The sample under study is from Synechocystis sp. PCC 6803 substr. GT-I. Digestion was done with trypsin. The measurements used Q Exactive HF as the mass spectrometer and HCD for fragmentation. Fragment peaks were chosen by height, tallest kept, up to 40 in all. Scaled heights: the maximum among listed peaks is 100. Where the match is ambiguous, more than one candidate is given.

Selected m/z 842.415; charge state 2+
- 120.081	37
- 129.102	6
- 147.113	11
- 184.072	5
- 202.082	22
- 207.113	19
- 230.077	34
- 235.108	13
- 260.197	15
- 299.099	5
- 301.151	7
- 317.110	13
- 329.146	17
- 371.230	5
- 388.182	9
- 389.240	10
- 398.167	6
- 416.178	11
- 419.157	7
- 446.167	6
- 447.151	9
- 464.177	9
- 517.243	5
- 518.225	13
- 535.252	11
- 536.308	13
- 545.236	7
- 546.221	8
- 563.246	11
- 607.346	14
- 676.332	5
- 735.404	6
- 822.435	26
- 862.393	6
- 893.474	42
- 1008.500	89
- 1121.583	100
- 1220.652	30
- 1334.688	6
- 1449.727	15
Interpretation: FSN(deam)NVLDASQAFELK, probability 0.95
PTMs: deamidation on N3 | Formula: C75H114N18O26 | Theoretical neutral mass: 1682.8152 Da | From protein: oligopeptidase A (prlC, P74571) | Organism: Synechocystis sp.
Annotation:
  120.081 immonium F
  129.102 y1-H2O
  147.113 y1
  202.082 int N(deam)N-CO
  207.113 a2
  230.077 int N(deam)N
  235.108 b2
  260.197 y2
  299.099 int SN(deam)N-H2O
  317.110 int SN(deam)N
  329.146 int N(deam)NV
  371.230 y3-H2O
  389.240 y3
  416.178 int SN(deam)NV
  446.167 b4-H2O
  447.151 b4-NH3
  464.177 b4
  535.252 a5
  536.308 y4
  545.236 b5-H2O
  546.221 b5-NH3
  563.246 b5
  607.346 y5
  676.332 b6
  735.404 y6
  822.435 y7
  862.393 b8
  893.474 y8
  1008.500 y9
  1121.583 y10
  1220.652 y11
  1334.688 y12
  1449.727 y13